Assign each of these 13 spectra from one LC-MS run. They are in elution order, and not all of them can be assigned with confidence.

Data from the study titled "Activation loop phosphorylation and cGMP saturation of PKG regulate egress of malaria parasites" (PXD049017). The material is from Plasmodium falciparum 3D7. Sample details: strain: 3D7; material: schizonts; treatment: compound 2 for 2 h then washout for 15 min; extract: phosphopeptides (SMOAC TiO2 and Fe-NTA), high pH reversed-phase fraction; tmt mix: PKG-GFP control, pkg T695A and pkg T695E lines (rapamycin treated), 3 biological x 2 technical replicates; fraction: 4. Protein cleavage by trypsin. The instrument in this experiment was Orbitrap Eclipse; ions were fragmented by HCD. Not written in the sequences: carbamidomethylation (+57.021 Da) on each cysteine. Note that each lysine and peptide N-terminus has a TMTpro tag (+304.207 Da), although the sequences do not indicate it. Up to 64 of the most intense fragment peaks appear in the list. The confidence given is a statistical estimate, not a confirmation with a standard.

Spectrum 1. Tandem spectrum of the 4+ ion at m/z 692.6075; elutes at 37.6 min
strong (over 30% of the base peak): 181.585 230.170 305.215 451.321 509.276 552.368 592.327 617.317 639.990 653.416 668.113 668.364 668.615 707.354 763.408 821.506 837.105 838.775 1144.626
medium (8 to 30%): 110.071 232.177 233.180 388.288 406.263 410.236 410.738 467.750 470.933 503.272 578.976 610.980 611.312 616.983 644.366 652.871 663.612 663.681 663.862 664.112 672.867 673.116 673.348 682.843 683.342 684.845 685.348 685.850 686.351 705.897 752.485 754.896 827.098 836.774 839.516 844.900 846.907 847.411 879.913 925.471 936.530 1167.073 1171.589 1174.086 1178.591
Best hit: TADDRKDDHADS[+79.9663]VTTK (prob. 99%)
Calculated monoisotopic mass: 2766.4007 Da
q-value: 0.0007
Species: Plasmodium falciparum
Order taken from the database: A2-D3, R5-D7, H9-D11
Labelled peaks:
592.327	b3
668.364	parent-H3PO4⁴⁺ M+1
509.276	b8³⁺
653.416	y3
451.321	y1
668.615	parent-H3PO4⁴⁺ M+2
552.368	y2
617.317	b11³⁺ M+1
305.215	whole tag
821.506	y5-H3PO4
763.408	b8²⁺
668.113	parent-H3PO4⁴⁺
1144.626	y8-H3PO4
707.354	b4
616.983	b11³⁺
752.485	y4
470.933	b7³⁺
936.530	y6-H3PO4
110.071	imm. H
705.897	b7²⁺
754.896	b8-NH3²⁺
406.263	b1

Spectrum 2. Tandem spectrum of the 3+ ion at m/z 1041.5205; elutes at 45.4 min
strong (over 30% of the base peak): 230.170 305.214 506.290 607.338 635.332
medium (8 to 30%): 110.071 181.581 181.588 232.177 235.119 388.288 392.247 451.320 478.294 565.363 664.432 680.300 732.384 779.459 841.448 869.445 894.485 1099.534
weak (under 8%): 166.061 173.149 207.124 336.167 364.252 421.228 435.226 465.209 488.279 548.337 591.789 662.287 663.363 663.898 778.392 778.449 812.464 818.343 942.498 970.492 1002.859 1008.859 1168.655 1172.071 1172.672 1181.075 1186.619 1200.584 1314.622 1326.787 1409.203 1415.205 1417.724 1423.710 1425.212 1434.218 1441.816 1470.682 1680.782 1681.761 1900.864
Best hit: SNEPHTETNSS[+79.9663]IDKDDVNK (prob. 85%) / SNEPHTETNS[+79.9663]SIDKDDVNK (prob. 15%)
The doubt is over which residue is modified.
Calculated monoisotopic mass: 3121.5387 Da
Species: Plasmodium falciparum
Order taken from the database: S10-I12
Labelled peaks for the leading candidate:
635.332	b3
305.214	whole tag
506.290	b2
607.338	a3
664.432	y3
451.320	y1
565.363	y2
869.445	b5
235.119	internal PH
779.459	y4
392.247	b1
841.448	a5
1099.534	b7
732.384	b4
478.294	a2
110.071	imm. H
894.485	y5
680.300	internal PHTETN
942.498	a6
1314.622	b9
663.898	y6²⁺
970.492	b6
1326.787	y6
591.789	b8-H2O²⁺
1008.859	parent-H3PO4³⁺
207.124	internal PH-CO
778.392	internal DKDD
548.337	y2-NH3
488.279	b2-H2O
1200.584	b8
663.363	internal DKD
1470.682	b11-H3PO4
1181.075	b16-H3PO4²⁺
364.252	a1
1441.816	y7
336.167	internal PHT
435.226	b5²⁺
812.464	y9-H3PO4²⁺
465.209	internal EPHT

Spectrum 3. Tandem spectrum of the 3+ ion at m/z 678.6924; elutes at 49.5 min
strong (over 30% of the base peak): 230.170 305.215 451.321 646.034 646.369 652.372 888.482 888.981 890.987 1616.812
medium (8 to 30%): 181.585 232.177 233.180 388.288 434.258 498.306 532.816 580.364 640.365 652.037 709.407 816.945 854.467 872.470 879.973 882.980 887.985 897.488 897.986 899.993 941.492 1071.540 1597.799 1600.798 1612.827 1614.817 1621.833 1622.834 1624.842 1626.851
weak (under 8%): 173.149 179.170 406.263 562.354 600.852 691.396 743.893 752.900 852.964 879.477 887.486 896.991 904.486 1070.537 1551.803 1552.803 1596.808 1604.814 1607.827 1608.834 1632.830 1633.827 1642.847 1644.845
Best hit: EKES[+79.9663]YEEK (prob. 99%)
Calculated monoisotopic mass: 2033.0540 Da
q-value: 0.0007
Species: Plasmodium falciparum
Order taken from the database: K2-E3
Labelled peaks:
305.215	whole tag
451.321	y1
646.034	parent-H3PO4³⁺
434.258	b1
580.364	y2
532.816	b4-H3PO4²⁺
854.467	y4-H2O
941.492	y5-H3PO4
872.470	y4
709.407	y3
498.306	b3²⁺
406.263	a1
691.396	y3-H2O
1070.537	y6-H3PO4
562.354	y2-H2O

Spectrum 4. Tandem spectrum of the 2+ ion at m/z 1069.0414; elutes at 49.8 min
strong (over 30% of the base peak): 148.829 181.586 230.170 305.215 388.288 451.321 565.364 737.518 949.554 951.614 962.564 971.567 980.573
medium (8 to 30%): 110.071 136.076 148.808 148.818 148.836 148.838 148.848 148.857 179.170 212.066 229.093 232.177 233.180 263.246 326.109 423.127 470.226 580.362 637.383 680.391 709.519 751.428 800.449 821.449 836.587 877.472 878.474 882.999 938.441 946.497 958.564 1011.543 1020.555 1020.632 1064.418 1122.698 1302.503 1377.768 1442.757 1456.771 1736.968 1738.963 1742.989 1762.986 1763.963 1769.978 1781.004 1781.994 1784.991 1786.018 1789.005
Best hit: KVDS[+79.9663]TS[+79.9663]ADNK (prob. 70%) / KVDS[+79.9663]T[+79.9663]SADNK (prob. 20%) / KVDST[+79.9663]S[+79.9663]ADNK (prob. 10%)
The doubt is over which residue is modified.
Species: Plasmodium falciparum
Labelled peaks for the leading candidate:
305.215	whole tag
451.321	y1
565.364	y2
737.518	b1
951.614	b3
680.391	y3
709.519	a1
751.428	y4
836.587	b2
1020.632	b4-H3PO4

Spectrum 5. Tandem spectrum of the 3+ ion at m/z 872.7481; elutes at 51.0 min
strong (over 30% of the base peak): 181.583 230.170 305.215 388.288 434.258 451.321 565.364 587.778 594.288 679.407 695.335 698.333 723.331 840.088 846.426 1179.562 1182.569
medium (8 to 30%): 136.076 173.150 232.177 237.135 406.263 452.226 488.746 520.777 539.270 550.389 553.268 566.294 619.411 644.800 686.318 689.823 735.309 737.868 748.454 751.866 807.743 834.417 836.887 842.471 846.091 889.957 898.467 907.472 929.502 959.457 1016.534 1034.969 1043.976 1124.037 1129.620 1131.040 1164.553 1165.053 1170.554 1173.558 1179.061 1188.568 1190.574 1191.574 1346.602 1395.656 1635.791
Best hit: ECEPRES[+79.9663]NTLSSYNNK (prob. 99%)
Calculated monoisotopic mass: 2615.2184 Da
Species: Plasmodium falciparum
Order taken from the database: P4-R5, S7-T9
Labelled peaks:
723.331	b3
451.321	y1
305.215	whole tag
840.088	parent-H3PO4³⁺
695.335	a3
565.364	y2
679.407	y3
434.258	b1
587.778	b7-H3PO4²⁺
594.288	b2
1016.534	y6
136.076	imm. Y
898.467	y13-H3PO4²⁺
929.502	y5
842.471	y4
488.746	b5²⁺
644.800	b8-H3PO4²⁺
566.294	a2
959.457	b5-NH3
1129.620	y7
751.866	b10-H3PO4²⁺
406.263	a1
553.268	b6²⁺
735.309	b9-H2O²⁺

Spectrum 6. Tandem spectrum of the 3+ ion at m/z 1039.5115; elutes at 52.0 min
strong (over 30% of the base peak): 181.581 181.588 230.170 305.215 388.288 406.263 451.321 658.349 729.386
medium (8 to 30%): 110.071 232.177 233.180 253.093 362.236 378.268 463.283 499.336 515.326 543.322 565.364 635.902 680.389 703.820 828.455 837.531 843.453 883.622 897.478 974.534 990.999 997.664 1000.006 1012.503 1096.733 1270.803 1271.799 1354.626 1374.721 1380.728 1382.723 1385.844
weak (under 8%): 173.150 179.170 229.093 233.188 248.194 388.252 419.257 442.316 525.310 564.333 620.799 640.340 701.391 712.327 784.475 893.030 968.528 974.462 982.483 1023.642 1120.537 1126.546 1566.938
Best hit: THDAVS[+79.9663]DNNNS[+79.9663]INSSVNKK (prob. 95%)
Calculated monoisotopic mass: 3115.5158 Da
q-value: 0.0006
Species: Plasmodium falciparum
Order taken from the database: S6-N13
Labelled peaks:
658.349	b3
451.321	y1
305.215	whole tag
729.386	b4
406.263	b1
828.455	b5
543.322	b2
1012.503	b7-H3PO4
110.071	imm. H
997.664	y3
897.478	b6-H3PO4
515.326	a2
378.268	a1
635.902	y6²⁺
1271.799	y6 M+1
883.622	y2
253.093	internal HD
499.336	y3²⁺
1270.803	y6
1096.733	y4
1354.626	b10-H3PO4
229.093	internal NN
442.316	y2²⁺
525.310	b2-H2O
620.799	b9-H3PO4²⁺
1566.938	y9-H3PO4
1126.546	b8-H3PO4
701.391	a4
640.340	b3-H2O

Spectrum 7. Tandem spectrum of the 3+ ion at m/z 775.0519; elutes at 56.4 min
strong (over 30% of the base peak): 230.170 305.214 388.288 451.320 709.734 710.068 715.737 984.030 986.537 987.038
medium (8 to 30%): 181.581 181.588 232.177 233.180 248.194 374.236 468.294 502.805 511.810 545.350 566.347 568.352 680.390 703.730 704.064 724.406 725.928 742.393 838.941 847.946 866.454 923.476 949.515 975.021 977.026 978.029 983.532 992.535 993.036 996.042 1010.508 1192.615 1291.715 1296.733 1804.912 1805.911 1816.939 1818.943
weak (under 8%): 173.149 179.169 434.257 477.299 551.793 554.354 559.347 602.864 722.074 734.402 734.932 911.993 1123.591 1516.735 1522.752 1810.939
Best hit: S[+79.9663]KES[+79.9663]LSGGENDK (prob. 90%) / S[+79.9663]KESLS[+79.9663]GGENDK (prob. 5%)
The doubt is over which residue is modified.
Calculated monoisotopic mass: 2322.1327 Da
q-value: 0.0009
Order taken from the database: S1-S4, G8-E9
Labelled peaks for the leading candidate:
451.320	y1
305.214	whole tag
923.476	y6
680.390	y3
1010.508	y7
742.393	parent-H3PO4³⁺
468.294	b3-H3PO4²⁺
566.347	y2
866.454	y5
1192.615	y9-H3PO4
1123.591	y8
551.793	b4-H3PO4²⁺

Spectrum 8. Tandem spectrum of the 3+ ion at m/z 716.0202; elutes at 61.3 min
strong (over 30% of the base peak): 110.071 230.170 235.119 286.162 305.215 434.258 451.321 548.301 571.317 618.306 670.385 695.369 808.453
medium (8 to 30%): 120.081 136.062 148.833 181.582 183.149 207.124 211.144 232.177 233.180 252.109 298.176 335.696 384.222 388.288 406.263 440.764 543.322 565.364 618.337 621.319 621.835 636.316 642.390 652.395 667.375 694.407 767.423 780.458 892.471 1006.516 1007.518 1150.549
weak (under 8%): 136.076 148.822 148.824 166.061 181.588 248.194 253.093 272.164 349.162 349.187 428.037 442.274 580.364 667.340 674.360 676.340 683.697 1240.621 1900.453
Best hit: EHVPLS[+79.9663]SNMDSNK (prob. 60%) / EHVPLSS[+79.9663]NMDSNK (prob. 35%)
The doubt is over which residue is modified.
Species: Plasmodium falciparum
Labelled peaks for the leading candidate:
571.317	b2
434.258	b1
670.385	b3
451.321	y1
305.215	whole tag
286.162	b2²⁺
110.071	imm. H
183.149	internal PL-CO
642.390	a3
335.696	b3²⁺
652.395	y3
543.322	a2
211.144	internal PL
565.364	y2
384.222	b4²⁺
406.263	a1
440.764	b5²⁺

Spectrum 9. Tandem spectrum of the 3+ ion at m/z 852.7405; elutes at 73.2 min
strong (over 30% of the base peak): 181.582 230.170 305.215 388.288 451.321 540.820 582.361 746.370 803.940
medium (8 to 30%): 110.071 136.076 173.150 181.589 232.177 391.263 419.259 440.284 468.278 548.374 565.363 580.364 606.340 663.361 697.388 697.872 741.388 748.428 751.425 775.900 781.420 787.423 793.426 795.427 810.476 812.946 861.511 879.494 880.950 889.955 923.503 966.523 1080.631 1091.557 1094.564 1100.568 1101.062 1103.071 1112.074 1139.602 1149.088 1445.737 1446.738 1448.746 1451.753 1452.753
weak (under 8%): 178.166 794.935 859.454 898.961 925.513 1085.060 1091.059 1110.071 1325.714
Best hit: NKNDMNS[+79.9663]SS[+79.9663]LDMK (prob. 95%)
Calculated monoisotopic mass: 2555.1984 Da
Species: Plasmodium falciparum
Order taken from the database: K2-D4, S7-S9
Labelled peaks:
451.321	y1
305.215	whole tag
582.361	y2
540.820	b4²⁺
697.388	y3
663.361	b6²⁺
697.872	b7-H3PO4²⁺
419.259	b1
1080.631	b4
793.426	internal KNDM
606.340	b5²⁺
810.476	y4
966.523	y6-H3PO4
741.388	b8-H3PO4²⁺
879.494	y5-H3PO4
391.263	a1
1325.714	b6

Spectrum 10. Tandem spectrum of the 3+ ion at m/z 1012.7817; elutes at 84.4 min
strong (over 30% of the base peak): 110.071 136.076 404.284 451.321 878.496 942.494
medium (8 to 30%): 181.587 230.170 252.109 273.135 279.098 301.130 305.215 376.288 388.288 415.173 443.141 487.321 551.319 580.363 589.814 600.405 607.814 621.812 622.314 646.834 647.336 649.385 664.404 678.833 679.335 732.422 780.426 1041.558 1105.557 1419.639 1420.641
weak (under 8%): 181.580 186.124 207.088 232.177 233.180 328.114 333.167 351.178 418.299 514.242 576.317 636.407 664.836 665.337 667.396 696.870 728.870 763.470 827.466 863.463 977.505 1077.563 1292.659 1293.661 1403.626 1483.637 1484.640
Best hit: VM[+15.9949]IYDYHNVPDDDNM[+15.9949]MS[+79.9663]EK (prob. 95%)
Calculated monoisotopic mass: 3035.3249 Da
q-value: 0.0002
Species: Plasmodium falciparum
Order taken from the database: V9-S17
Labelled peaks:
110.071	imm. H
878.496	b5-CH4SO
942.494	b5
404.284	b1
136.076	imm. Y
451.321	y1
376.288	a1
1105.557	b6
305.215	whole tag
1041.558	b6-CH4SO
679.335	b8²⁺ M+1
252.109	internal HN
664.404	b3
551.319	b2
487.321	b2-CH4SO
600.405	b3-CH4SO
415.173	internal YHN
301.130	internal YH
678.833	b8²⁺
649.385	y3-H3PO4
622.314	b7²⁺ M+1
780.426	y4-H3PO4
580.363	y2
621.812	b7²⁺
443.141	internal PDDD
279.098	internal YD
273.135	internal YH-CO
1484.640	y10-H3PO4 M+1
763.470	b4-CH4SO
351.178	internal HNV
328.114	internal PDD
1293.661	b8-CH4SO M+1
1077.563	a6
1483.637	y10-H3PO4
1292.659	b8-CH4SO
514.242	internal YHNV
827.466	b4
636.407	a3

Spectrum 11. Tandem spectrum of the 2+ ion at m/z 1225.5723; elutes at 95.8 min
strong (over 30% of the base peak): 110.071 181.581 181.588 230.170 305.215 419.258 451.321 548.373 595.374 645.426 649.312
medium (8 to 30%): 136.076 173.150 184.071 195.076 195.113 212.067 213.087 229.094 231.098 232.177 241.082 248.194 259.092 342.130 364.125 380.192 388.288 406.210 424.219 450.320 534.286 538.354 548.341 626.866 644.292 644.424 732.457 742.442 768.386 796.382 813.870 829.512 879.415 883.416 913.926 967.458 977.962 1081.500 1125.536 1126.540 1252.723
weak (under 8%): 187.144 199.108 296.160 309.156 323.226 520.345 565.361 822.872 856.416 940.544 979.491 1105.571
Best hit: NDDFSLESTS[+79.9663]NNFGSK (prob. 40%) / NDDFSLES[+79.9663]TSNNFGSK (prob. 30%) / NDDFSLEST[+79.9663]SNNFGSK (prob. 25%)
The doubt is over which residue is modified.
Species: Plasmodium falciparum
Labelled peaks for the leading candidate:
451.321	y1
305.215	whole tag
649.312	b3
595.374	y3
419.258	b1
883.416	b5
534.286	b2
796.382	b4
1126.540	b7 M+1
742.442	y4
1125.536	b7
768.386	a4
538.354	y2
967.458	y15-H3PO4²⁺
520.345	y2-H2O

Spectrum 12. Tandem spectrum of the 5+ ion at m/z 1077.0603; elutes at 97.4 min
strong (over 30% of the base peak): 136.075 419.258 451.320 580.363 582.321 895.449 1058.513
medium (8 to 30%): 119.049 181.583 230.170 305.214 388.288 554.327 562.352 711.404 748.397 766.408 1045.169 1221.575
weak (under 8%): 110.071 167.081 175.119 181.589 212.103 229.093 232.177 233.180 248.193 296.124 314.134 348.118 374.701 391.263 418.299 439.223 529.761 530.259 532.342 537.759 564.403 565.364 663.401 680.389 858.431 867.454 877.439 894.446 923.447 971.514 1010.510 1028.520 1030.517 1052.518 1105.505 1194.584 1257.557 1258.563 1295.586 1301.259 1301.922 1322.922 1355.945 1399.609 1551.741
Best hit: NYPSEYYPNMDNTPDRHDAYDGYRGDLYLNS[+79.9663]QYS[+79.9663]DM[+15.9949]EK (prob. 25%) / NYPSEYYPNM[+15.9949]DNTPDRHDAY[+79.9663]DGY[+79.9663]RGDLYLNSQYSDMEK (prob. 10%) / NYPSEYYPNMDNT[+79.9663]PDRHDAYDGYRGDLYLNSQYS[+79.9663]DM[+15.9949]EK (prob. 10%) / NYPSEYYPNMDNTPDRHDAY[+79.9663]DGYRGDLYLNSQYS[+79.9663]DM[+15.9949]EK (prob. 10%)
The doubt is over which residue is modified.
Labelled peaks for the leading candidate:
136.075	imm. Y
451.320	y1
895.449	b5
582.321	b2
580.363	y2
1058.513	b6
419.258	b1
305.214	whole tag
1221.575	b7
554.327	a2
748.397	b4-H2O
766.408	b4
562.352	y2-H2O
1030.517	a6
867.454	a5
537.759	y6-H3PO4²⁺
212.103	internal PN
877.439	b5-H2O
663.401	y3-CH4SO
314.134	internal PSE
391.263	a1
296.124	internal PSE-H2O
1257.557	b18²⁺
110.071	imm. H

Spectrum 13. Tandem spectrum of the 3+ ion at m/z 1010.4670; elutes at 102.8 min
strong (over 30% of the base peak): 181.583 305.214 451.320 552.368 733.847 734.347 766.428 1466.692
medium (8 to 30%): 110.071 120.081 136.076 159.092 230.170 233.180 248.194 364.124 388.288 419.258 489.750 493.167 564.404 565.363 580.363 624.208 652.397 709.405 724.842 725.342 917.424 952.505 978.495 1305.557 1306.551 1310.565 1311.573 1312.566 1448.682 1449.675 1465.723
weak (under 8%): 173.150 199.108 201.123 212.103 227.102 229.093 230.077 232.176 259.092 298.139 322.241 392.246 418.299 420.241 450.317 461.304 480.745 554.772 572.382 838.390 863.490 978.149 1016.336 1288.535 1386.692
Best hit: SNSRNDEMLDPEAS[+79.9663]FWGEEK (prob. 90%)
Calculated monoisotopic mass: 3028.3771 Da
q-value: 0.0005
Species: Plasmodium falciparum
Order taken from the database: N2-D6, E7-D10, P11-F15
Labelled peaks:
451.320	y1
734.347	b10²⁺ M+1
305.214	whole tag
733.847	b10²⁺
766.428	y4
1466.692	b10
725.342	b10-H2O²⁺ M+1
580.363	y2
724.842	b10-H2O²⁺
489.750	b6²⁺
978.495	b6
159.092	imm. W
952.505	y5
709.405	y3
1465.723	y10-H3PO4
1449.675	b10-H2O M+1
1310.565	y19-H2O²⁺
120.081	imm. F
1448.682	b10-H2O
227.102	internal PE
480.745	b6-H2O²⁺
259.092	internal EE
199.108	internal PE-CO
298.139	internal PEA
230.077	internal ND
392.246	b1